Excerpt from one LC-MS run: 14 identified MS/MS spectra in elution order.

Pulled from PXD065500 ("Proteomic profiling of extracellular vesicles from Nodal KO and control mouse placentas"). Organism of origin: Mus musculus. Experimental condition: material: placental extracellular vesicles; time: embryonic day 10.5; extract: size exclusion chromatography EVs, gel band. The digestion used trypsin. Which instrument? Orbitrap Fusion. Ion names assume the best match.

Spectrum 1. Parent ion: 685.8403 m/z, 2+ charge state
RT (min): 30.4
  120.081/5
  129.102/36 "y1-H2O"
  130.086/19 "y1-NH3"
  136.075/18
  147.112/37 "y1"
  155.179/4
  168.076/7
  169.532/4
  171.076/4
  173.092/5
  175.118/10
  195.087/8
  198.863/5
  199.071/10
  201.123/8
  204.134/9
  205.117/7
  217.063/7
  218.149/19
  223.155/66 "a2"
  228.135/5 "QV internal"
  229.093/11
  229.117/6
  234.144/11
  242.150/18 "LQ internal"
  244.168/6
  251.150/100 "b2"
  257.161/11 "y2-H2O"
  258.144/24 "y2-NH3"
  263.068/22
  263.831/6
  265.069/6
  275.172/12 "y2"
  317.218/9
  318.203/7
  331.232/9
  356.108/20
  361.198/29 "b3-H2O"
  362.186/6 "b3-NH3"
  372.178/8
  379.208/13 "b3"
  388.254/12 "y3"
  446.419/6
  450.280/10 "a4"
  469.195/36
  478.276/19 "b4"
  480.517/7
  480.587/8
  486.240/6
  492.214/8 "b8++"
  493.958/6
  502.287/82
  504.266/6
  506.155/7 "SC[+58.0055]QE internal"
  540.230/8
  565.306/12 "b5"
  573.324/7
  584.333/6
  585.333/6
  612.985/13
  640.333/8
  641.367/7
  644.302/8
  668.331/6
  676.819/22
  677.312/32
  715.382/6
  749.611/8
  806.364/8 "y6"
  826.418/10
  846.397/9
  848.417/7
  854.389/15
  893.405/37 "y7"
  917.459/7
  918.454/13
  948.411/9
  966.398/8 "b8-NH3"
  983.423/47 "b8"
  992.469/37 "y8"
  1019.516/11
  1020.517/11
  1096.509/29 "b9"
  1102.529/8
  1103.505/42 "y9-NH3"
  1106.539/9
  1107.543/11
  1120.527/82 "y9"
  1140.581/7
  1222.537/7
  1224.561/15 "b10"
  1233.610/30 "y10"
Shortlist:
  HLQVSC[+58.0055]QELQK (0.90)
Taxon: Mus musculus

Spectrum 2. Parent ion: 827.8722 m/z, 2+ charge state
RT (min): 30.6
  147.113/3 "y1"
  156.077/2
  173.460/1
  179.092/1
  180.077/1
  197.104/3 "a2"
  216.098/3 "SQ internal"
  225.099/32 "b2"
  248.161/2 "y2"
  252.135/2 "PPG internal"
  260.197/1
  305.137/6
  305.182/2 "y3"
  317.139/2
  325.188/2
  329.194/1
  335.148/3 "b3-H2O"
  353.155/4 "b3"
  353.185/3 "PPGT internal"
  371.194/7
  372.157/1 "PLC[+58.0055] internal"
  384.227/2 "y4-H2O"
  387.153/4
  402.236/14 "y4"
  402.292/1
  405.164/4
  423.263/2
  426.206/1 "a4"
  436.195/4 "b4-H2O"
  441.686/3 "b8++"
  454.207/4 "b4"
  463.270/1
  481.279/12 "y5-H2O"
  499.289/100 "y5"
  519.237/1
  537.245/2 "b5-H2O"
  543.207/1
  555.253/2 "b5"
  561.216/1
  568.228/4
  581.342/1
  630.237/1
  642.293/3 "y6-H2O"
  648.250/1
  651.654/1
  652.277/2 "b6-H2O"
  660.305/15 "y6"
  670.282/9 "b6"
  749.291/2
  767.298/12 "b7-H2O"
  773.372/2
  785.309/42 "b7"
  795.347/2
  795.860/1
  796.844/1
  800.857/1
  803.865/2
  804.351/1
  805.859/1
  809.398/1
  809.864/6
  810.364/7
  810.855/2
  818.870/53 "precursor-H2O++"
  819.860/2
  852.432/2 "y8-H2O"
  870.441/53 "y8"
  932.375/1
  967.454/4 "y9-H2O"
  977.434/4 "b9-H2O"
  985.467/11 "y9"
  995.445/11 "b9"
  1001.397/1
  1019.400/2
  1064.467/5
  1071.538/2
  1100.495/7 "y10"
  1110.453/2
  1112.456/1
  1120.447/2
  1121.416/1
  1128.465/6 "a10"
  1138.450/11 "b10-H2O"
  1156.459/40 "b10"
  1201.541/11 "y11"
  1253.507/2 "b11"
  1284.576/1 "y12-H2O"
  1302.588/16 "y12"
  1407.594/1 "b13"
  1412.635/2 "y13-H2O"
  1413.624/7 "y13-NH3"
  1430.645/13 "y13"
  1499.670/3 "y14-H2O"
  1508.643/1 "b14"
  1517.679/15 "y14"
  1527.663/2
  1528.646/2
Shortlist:
  HSQTTDDPLC[+58.0055]PPGTK (0.90)
Taxon: Mus musculus

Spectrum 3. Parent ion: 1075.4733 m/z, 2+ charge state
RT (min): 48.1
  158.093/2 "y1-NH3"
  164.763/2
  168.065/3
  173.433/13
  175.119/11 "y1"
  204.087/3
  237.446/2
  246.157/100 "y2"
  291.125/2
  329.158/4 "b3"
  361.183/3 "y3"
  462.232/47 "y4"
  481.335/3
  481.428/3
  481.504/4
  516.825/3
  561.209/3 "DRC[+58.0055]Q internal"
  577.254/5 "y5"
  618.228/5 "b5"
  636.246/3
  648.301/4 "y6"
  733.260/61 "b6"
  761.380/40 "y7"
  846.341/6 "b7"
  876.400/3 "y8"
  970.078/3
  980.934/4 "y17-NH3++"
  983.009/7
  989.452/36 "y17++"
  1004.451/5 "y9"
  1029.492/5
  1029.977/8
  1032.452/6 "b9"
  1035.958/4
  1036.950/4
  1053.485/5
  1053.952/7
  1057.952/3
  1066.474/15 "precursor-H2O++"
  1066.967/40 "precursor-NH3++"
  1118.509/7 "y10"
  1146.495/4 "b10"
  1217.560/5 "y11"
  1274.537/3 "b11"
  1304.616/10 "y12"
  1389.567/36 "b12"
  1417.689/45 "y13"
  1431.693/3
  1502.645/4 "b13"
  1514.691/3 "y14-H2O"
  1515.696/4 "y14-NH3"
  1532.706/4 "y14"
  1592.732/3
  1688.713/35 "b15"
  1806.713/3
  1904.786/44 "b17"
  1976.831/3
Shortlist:
  GDRC[+58.0055]QDLSVNQDLADTDAR (0.90)
Taxon: Mus musculus

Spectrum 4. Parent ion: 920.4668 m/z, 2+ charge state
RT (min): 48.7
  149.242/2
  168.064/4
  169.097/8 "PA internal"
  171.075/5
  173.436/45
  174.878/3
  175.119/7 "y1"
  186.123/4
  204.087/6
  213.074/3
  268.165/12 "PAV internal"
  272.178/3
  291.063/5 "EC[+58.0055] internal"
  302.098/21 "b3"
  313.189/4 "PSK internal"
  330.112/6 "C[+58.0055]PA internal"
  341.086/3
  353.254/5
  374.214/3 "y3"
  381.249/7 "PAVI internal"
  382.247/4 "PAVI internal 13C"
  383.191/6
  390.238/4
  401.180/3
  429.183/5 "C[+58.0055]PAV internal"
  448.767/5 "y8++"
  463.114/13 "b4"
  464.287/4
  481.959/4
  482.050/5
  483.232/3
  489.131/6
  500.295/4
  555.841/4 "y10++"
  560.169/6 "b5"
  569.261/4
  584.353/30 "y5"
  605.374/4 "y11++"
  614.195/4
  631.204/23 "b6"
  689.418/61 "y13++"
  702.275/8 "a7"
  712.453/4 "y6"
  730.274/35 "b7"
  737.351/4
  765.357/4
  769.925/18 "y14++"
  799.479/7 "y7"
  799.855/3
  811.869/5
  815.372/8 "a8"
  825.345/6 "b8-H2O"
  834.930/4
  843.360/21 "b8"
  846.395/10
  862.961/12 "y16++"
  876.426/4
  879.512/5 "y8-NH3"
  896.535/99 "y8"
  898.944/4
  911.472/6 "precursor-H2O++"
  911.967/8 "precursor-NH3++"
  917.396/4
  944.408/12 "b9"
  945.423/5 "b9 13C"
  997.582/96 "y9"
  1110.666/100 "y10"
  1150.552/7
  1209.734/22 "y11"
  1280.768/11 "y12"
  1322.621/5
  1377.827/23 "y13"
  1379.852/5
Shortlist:
  DGEC[+58.0055]PAVITPSKPLAQR (0.90)
Taxon: Mus musculus

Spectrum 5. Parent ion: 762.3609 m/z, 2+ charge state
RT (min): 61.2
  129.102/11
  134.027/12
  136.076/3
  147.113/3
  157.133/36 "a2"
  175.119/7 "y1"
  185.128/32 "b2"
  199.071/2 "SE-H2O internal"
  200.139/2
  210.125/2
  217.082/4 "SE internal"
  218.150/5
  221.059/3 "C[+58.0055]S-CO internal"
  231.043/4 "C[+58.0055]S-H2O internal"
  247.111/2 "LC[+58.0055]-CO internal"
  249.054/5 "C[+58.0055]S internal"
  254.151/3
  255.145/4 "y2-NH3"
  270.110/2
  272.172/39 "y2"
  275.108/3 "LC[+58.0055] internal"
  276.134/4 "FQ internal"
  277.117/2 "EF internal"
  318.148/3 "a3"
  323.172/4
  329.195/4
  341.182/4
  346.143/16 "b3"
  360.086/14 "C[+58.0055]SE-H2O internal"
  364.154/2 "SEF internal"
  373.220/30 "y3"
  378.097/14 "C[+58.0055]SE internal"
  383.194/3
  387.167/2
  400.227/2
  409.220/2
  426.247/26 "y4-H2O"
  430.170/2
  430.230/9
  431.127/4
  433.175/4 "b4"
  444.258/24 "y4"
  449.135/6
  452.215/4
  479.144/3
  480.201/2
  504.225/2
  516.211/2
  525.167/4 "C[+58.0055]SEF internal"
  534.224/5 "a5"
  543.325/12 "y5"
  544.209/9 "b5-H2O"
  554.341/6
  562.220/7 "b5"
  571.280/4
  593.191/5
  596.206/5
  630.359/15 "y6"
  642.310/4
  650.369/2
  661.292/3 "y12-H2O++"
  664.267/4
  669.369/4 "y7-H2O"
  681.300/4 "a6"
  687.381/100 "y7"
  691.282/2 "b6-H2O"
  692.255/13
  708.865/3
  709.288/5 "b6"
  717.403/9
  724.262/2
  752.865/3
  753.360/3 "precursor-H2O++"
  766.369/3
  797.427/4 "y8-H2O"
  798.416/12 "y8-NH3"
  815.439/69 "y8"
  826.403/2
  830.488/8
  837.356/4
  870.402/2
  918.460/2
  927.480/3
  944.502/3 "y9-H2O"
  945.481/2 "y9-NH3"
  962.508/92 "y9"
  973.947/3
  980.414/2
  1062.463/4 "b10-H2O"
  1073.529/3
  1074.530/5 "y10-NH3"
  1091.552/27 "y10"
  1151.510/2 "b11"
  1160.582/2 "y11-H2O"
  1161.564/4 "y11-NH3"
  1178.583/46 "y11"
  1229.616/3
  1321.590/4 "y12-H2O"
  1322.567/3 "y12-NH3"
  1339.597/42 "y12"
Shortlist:
  ALC[+58.0055]SEFQGSVATPR (0.90)
Taxon: Mus musculus

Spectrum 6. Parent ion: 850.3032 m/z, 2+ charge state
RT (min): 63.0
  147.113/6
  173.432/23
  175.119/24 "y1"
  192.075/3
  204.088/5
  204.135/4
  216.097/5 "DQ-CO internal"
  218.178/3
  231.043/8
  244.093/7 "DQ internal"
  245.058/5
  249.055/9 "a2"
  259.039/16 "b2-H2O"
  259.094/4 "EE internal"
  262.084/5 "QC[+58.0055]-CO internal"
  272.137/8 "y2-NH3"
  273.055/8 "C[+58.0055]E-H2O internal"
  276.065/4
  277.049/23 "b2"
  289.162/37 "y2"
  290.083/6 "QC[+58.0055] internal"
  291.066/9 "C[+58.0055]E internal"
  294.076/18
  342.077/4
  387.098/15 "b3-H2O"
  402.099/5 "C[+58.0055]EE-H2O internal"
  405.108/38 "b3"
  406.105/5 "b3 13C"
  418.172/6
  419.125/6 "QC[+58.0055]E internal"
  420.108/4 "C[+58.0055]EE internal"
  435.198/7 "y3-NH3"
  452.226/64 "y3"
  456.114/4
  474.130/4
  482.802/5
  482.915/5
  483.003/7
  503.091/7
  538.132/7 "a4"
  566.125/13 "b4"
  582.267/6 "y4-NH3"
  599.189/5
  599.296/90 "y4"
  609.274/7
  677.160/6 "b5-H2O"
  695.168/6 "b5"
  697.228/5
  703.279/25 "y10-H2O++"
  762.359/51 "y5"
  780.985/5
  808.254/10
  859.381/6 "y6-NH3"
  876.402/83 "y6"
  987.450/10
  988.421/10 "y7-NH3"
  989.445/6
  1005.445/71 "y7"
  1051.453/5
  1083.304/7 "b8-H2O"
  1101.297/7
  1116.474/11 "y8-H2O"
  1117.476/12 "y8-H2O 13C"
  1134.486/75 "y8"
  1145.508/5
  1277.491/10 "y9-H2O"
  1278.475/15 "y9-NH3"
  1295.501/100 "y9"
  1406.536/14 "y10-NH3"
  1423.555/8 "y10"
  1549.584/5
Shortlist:
  C[+58.0055]DQC[+58.0055]EENYFYNR (0.90)
Taxon: Mus musculus

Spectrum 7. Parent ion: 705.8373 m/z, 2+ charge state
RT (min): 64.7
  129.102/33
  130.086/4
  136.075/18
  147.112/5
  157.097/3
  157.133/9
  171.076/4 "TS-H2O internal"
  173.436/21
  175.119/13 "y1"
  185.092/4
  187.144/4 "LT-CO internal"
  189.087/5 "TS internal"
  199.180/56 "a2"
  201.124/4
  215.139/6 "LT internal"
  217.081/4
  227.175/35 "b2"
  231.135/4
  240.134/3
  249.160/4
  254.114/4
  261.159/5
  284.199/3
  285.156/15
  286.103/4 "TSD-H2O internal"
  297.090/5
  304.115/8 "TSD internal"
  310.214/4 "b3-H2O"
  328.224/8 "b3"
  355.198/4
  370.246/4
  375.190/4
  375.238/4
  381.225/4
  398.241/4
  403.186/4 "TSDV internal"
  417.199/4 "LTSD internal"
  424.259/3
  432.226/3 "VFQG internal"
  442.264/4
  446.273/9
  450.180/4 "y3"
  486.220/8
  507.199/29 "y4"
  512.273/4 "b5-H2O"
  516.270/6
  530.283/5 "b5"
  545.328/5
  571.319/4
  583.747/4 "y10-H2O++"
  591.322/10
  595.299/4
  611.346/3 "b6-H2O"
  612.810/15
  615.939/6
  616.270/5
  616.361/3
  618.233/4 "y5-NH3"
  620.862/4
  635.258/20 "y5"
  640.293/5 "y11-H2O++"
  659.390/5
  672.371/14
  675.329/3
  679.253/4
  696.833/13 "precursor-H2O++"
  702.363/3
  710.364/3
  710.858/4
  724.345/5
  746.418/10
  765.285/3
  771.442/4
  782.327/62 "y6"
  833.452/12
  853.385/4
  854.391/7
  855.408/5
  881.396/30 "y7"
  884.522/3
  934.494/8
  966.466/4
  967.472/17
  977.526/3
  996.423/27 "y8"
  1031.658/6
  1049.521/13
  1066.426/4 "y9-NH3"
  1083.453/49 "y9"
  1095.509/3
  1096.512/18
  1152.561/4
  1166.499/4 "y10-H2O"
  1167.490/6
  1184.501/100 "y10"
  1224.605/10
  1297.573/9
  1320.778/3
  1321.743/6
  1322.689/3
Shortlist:
  ILTSDVFQGC[+58.0055]NR (0.90)
Taxon: Mus musculus
Likely interfering peptide: AIKELEEWYAR, charge 2, m/z 704.37; its peaks: b4 442.264, y4 595.299, y5 724.345, y6 853.385, y7 966.466, y8 1095.509

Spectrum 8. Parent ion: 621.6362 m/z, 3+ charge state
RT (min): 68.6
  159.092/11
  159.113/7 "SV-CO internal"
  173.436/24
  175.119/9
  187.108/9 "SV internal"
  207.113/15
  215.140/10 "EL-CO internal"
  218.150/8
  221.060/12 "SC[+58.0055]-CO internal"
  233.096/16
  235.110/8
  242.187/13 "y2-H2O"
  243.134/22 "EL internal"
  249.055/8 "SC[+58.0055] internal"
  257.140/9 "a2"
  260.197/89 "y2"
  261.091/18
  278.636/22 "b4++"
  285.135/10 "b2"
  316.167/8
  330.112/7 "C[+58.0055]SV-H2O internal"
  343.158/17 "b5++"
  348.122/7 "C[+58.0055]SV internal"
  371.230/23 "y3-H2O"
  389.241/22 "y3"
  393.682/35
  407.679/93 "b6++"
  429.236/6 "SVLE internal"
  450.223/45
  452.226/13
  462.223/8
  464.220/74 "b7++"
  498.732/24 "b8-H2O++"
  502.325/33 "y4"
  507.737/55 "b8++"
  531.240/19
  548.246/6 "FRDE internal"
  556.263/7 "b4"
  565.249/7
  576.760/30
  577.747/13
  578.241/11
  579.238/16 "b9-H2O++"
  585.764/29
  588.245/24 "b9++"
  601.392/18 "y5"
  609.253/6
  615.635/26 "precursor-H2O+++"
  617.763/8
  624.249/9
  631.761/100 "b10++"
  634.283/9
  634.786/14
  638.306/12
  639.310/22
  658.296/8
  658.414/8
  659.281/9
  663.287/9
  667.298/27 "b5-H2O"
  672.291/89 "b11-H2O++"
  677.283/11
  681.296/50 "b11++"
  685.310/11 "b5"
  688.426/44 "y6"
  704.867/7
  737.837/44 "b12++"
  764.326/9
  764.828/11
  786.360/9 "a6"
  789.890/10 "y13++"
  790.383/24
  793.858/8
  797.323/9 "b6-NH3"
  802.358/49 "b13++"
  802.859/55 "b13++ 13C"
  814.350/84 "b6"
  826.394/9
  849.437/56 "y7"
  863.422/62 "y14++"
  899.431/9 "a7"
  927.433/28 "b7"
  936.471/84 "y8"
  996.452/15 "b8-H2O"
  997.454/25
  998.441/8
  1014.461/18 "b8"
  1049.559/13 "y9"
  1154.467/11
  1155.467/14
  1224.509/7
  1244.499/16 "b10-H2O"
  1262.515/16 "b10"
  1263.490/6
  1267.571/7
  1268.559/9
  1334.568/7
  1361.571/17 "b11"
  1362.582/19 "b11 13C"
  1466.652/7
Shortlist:
  HFRDEELSC[+58.0055]SVLELK (0.90)

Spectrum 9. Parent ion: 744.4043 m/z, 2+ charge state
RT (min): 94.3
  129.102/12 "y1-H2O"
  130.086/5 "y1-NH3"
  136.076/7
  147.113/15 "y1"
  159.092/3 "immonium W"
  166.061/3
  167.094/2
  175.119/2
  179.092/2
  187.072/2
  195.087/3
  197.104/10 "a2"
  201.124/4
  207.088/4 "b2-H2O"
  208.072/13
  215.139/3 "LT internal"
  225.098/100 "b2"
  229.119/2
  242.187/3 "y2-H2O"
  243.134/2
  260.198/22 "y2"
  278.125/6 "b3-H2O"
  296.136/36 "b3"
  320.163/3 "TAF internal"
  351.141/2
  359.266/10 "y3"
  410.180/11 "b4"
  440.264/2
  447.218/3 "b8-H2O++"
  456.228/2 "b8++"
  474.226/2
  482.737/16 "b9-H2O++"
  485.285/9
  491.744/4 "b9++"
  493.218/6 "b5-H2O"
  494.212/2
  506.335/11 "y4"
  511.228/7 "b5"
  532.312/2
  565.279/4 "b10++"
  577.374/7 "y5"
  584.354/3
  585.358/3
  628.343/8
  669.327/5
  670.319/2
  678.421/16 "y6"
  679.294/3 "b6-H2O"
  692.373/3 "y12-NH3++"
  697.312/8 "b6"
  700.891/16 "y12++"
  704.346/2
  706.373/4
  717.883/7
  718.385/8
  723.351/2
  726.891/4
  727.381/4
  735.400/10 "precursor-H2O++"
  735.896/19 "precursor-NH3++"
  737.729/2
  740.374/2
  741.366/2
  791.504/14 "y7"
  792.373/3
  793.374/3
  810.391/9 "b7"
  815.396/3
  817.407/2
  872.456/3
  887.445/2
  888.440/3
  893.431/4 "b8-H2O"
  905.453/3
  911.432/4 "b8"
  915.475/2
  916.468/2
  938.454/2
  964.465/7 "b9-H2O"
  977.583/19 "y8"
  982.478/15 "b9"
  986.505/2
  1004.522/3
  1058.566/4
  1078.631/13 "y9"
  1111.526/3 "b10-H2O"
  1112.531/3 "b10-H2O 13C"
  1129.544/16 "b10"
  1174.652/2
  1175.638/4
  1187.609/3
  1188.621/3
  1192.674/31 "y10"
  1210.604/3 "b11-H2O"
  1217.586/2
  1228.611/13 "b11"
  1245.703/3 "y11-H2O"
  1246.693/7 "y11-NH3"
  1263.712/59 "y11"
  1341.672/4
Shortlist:
  SHANTWLTAFVLK (0.99)
Molecular formula: C70H106N18O18; Mass error: +0.5 ppm; Cleavages seen: 12 of 12; Taxon: Mus musculus

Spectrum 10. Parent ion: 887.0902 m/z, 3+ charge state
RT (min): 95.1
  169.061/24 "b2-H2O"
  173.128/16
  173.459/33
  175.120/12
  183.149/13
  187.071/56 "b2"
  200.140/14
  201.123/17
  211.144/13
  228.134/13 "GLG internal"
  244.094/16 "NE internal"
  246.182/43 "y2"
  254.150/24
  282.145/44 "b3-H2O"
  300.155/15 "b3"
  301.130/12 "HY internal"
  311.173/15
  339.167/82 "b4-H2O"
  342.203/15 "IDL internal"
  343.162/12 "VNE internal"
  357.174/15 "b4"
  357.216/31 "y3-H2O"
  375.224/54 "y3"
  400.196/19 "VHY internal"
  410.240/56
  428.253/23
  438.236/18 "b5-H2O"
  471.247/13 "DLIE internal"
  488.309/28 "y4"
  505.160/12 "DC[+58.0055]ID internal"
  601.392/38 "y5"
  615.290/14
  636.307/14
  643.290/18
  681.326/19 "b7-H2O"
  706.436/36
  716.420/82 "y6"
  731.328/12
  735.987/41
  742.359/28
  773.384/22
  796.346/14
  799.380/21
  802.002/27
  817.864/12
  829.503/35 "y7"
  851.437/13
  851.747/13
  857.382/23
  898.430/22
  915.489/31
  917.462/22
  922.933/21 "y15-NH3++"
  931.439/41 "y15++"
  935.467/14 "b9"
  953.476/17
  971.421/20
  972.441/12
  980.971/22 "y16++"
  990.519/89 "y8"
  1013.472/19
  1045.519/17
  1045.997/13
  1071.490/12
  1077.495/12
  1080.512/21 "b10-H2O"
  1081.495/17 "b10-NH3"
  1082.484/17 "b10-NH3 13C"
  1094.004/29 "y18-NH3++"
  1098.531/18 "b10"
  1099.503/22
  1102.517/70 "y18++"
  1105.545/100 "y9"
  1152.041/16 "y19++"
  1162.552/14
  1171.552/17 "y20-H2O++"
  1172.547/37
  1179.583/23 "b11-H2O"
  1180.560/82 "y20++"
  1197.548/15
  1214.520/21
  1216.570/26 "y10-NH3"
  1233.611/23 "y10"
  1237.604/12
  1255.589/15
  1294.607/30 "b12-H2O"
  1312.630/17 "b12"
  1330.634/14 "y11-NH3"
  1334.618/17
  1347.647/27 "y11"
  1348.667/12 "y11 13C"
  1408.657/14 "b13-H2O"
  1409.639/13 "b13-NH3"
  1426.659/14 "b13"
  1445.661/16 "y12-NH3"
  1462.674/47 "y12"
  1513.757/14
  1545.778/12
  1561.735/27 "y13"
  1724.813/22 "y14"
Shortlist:
  EGLGVNEVHYVDNQDC[+58.0055]IDLIEVK (0.90)
Taxon: Mus musculus

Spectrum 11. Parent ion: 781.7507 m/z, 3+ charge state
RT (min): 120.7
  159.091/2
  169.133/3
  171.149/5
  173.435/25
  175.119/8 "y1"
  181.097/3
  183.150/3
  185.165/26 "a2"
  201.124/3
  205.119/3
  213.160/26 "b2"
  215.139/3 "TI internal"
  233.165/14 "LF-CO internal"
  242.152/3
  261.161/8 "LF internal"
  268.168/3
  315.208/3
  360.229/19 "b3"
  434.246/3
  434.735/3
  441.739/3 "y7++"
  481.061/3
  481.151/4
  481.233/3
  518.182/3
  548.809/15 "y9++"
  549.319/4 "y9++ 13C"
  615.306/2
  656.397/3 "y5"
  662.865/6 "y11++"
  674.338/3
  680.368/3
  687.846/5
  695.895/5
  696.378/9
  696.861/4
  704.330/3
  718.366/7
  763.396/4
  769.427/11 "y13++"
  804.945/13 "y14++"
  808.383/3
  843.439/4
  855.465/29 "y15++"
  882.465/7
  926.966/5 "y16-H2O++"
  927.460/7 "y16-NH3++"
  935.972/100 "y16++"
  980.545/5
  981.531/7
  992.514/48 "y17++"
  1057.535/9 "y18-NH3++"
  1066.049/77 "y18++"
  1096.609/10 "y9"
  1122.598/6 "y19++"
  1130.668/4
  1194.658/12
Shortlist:
  VLFIC[+58.0055]TANVIDTIPEPLRDR (0.90)
Taxon: Mus musculus

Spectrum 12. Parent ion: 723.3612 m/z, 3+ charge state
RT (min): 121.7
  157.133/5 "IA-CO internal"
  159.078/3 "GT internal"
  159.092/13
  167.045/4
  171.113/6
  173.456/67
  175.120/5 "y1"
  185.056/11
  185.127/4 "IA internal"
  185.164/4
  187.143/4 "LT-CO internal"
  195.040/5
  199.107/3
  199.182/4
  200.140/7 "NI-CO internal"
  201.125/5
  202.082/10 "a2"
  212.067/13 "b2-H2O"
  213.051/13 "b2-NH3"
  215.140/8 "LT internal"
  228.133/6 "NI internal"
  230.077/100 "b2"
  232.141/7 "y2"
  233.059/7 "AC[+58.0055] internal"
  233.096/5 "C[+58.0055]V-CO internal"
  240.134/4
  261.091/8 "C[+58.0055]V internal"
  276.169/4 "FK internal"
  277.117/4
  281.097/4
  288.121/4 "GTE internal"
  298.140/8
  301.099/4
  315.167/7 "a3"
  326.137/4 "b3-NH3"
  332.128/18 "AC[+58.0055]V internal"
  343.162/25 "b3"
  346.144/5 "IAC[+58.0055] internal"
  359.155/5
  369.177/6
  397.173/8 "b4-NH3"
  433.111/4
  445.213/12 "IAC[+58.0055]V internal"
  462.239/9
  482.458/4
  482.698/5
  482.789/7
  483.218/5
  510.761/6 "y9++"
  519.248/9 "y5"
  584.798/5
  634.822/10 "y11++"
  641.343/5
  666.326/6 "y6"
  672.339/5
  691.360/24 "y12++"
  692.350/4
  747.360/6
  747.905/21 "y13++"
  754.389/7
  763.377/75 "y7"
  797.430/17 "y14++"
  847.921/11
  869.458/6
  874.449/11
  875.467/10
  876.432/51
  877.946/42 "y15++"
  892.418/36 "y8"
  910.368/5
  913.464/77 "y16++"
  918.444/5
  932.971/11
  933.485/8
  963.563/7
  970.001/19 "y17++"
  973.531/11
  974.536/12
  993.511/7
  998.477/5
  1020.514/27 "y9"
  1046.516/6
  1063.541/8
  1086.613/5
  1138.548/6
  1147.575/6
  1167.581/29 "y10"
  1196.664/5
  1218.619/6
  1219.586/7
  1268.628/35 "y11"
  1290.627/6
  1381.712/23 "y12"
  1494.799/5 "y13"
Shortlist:
  DNIAC[+58.0055]VILTFKEPFGTEGR (0.90)

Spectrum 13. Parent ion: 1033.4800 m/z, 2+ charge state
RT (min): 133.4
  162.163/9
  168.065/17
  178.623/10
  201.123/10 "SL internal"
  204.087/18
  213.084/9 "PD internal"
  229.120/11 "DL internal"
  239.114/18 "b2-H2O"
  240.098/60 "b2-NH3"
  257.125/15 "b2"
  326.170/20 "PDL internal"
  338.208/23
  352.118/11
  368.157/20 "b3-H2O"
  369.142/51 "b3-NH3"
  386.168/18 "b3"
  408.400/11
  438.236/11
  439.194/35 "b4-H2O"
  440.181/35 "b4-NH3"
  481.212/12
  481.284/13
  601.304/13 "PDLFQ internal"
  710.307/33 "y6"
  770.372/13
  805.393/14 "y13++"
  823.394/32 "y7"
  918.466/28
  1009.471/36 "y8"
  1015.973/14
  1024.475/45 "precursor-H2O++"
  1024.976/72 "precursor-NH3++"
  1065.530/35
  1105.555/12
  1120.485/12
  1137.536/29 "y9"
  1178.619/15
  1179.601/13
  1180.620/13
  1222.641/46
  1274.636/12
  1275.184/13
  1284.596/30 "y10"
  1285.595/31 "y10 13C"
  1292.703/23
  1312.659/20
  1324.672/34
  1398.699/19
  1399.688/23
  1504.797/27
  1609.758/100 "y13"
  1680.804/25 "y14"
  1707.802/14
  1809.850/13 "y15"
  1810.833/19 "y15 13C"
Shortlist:
  QQEAPDLFQWLC[+58.0055]SDSLK (0.90)
Taxon: Mus musculus

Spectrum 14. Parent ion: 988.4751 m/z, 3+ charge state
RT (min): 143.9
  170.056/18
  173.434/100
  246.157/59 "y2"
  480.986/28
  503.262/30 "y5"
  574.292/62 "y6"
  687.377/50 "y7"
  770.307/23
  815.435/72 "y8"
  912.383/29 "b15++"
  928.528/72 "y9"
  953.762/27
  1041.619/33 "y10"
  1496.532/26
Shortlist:
  SFC[+58.0055]ERFPEDGPELEEVLIQLAAADAR (0.90)
Taxon: Mus musculus